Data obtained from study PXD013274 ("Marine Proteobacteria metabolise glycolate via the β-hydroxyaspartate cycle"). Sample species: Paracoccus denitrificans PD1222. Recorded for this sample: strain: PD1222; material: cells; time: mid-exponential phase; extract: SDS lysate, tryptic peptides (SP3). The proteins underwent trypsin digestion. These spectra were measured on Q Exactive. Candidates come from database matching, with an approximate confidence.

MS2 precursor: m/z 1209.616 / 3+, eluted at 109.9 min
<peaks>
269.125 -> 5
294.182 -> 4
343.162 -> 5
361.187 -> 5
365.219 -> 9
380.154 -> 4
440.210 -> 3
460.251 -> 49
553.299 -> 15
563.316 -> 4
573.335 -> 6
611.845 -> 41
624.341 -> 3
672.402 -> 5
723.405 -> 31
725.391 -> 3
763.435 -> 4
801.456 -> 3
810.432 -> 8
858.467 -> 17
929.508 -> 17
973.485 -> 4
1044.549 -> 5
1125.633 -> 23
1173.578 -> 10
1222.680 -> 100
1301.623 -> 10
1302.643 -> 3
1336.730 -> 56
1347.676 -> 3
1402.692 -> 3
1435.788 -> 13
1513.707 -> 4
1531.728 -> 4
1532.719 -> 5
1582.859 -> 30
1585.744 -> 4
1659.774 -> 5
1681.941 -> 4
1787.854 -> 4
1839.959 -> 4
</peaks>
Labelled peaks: 460.251 is y4, 573.335 is y5 +L, 672.402 is y6 +V, 801.456 is y7 +E, 858.467 is y8 +G, 929.508 is y9 +A, 1125.633 is y11 +PV, 563.316 is y11^2+, 1222.680 is y12 +P, 611.845 is y12^2+, 1336.730 is y13 +N, 1435.788 is y14 +V, 1582.859 is y15 +F, 1681.941 is y16 +V, 343.162 is b4, 440.210 is b5 +P, 553.299 is b6 +L, 723.405 is b8 +GL, 810.432 is b9 +S, 973.485 is b10 +Y, 1044.549 is b11 +A, 1173.578 is b12 +E, 1301.623 is b13 +Q, 1402.692 is b14 +T, 1531.728 is b15 +E, 1659.774 is b16 +Q, 1787.854 is b17 +Q, 1513.707 is b15-H2O, 294.182 is int. PPV, 361.187 is int. FVN, 365.219 is int. PPVA, 1532.719 is b15 13C
Candidate peptides:
- VAGDPLGLSYAEQTEQQGTVFVNPPVAGEVLPTSR | 0.99
Modified residues: none
Molecular formula: C160H252N42O54
Intensity explained: 94%
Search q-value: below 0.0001
Protein match: PfkB domain protein (Pden_2872, A1B612)
Protein positions: 87-121